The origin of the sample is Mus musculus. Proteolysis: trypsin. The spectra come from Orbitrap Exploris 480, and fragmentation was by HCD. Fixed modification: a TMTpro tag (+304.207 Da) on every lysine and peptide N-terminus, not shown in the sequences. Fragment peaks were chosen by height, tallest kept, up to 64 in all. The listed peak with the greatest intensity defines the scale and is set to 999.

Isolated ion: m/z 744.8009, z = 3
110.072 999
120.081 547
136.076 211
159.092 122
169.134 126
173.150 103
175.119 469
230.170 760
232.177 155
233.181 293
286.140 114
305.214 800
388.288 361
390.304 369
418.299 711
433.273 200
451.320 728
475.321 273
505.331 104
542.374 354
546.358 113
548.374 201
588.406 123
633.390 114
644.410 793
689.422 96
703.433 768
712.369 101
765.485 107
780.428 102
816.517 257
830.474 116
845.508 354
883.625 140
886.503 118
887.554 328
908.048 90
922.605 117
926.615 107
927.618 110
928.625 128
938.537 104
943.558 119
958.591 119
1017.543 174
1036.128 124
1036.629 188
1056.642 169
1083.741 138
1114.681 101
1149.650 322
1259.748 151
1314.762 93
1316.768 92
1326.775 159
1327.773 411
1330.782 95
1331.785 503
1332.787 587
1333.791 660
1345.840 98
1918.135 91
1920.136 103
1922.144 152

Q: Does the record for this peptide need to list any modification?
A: None to report.

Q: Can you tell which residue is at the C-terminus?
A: Lysine, K.

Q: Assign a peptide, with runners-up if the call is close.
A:
  IGLDLAFDSLKK (prob. 99%)

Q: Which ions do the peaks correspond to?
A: 305.214 -> cleaved tag; 703.433 -> b4; 451.320 -> y1; 418.299 -> b1; 120.081 -> F immonium; 390.304 -> a1; 542.374 -> y4^2+; 887.554 -> b6; 1149.650 -> b8; 475.321 -> b2; 816.517 -> b5; 883.625 -> y2; 1083.741 -> y4; 588.406 -> b3; 286.140 -> GLD internal; 765.485 -> y8^2+; 1345.840 -> y6; 908.048 -> y11^2+

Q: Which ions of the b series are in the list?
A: b1, b2, b3, b4, b5, b6 and b8.

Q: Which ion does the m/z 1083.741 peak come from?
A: m/z 1083.741 corresponds to y4, i.e. the last 4 residues (SLKK), charge 1+.

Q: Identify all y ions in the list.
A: y1, y2, y4, y6, y8 and y11.

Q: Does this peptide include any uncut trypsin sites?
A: 1 (after K11).